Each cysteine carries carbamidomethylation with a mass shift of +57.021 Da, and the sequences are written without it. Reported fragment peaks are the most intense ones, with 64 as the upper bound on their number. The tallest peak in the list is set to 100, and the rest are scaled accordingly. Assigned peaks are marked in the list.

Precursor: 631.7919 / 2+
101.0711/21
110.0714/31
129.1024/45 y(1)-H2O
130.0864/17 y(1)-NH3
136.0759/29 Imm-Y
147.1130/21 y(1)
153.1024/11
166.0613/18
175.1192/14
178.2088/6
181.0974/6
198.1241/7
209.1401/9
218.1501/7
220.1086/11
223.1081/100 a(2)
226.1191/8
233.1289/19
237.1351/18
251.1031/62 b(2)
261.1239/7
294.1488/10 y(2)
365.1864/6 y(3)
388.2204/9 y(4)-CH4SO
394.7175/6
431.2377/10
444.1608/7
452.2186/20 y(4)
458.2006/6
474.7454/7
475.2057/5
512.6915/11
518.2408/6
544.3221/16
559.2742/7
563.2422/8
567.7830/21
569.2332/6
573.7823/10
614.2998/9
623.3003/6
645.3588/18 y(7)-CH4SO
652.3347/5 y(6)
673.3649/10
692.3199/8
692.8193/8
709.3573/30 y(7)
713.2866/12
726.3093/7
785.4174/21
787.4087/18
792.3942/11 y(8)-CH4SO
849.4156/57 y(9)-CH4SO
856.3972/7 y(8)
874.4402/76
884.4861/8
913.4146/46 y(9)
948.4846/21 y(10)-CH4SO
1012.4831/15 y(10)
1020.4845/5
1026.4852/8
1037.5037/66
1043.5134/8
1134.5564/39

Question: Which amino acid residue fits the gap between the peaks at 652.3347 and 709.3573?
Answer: Difference 57.0226, in line with glycine (G) (residue mass 57.0215).

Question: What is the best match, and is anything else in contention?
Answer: SYVGM[+15.9949]GSISAM[+15.9949]K
Conf.: 99%

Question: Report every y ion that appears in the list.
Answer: y1, y2, y3, y4, y6, y7, y8, y9 and y10.

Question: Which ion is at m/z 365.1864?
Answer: The signal at m/z 365.1864 is annotated y(3): the last 3 residues (AMK), charge 1+.

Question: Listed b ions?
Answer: b2.